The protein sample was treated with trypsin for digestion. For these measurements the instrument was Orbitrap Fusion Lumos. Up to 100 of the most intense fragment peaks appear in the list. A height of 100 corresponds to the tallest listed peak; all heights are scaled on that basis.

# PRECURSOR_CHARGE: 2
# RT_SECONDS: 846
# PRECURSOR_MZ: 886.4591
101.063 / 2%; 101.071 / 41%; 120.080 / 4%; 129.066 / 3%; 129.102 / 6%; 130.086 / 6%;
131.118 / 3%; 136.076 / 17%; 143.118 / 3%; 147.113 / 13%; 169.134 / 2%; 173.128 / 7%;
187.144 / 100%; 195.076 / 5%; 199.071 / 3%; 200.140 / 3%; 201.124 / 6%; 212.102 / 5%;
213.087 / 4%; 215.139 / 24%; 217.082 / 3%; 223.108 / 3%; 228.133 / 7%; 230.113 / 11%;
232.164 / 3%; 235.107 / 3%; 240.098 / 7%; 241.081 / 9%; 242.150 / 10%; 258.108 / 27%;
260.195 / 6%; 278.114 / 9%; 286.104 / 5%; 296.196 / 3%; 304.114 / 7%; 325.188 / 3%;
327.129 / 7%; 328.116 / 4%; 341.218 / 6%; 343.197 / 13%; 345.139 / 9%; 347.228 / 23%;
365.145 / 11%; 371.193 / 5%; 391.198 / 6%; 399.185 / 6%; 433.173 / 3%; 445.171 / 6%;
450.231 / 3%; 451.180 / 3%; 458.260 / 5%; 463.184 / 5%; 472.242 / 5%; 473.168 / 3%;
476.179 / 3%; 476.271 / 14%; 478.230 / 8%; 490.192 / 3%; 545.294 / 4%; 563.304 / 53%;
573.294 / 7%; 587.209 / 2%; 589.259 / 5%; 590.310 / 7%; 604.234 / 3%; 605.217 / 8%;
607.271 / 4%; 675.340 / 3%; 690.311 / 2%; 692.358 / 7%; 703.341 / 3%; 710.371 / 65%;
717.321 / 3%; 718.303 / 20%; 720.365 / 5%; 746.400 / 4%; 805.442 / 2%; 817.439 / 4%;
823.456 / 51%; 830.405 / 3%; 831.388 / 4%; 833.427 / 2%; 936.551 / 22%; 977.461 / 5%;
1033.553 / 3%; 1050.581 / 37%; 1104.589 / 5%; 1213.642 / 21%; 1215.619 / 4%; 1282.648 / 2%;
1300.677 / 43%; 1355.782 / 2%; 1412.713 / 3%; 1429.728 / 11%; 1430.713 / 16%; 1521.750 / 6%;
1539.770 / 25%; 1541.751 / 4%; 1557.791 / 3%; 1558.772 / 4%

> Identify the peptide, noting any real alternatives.
TLQESYNLLFSESLK (very high)

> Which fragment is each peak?
187.144 a2, 710.371 y6, 563.304 y5, 823.456 y7, 1300.677 y11, 101.071 imm. Q, 1050.581 y9, 258.108 int. QE, 1539.770 y13-H2O, 215.139 b2, 347.228 y3, 1213.642 y10, 136.076 imm. Y, 476.271 y4, 147.113 y1, 343.197 b3, 1429.728 y12, 230.113 int. QE-CO, 365.145 int. SYN, 242.150 int. LQ, 278.114 int. YN, 345.139 int. QES, 478.230 int. SYNL, 327.129 int. QES-H2O, 240.098 int. QE-H2O, 173.128 int. SL-CO, 304.114 int. SES, 228.133 int. NL, 692.358 y6-H2O, 201.124 int. SL, 129.102 y1-H2O, 130.086 y1-NH3, 260.195 y2, 391.198 int. YNL, 341.218 int. NLL, 286.104 int. SES-H2O, 472.242 b4, 458.260 y4-H2O, 371.193 int. LQE, 120.080 imm. F, 545.294 y5-H2O, 217.082 int. ES, 1557.791 y13, 1033.553 y9-NH3, 200.140 int. NL-CO, 325.188 b3-H2O, 451.180 int. FSES, 199.071 int. ES-H2O, 235.107 int. FS, 805.442 y7-H2O

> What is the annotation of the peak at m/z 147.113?
The peak at m/z 147.113 is the ion y1, which here means the last residue (K), charge 1+.

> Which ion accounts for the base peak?
The peak at m/z 187.144 is a2: the first 2 residues (TL), charge 1+, minus CO.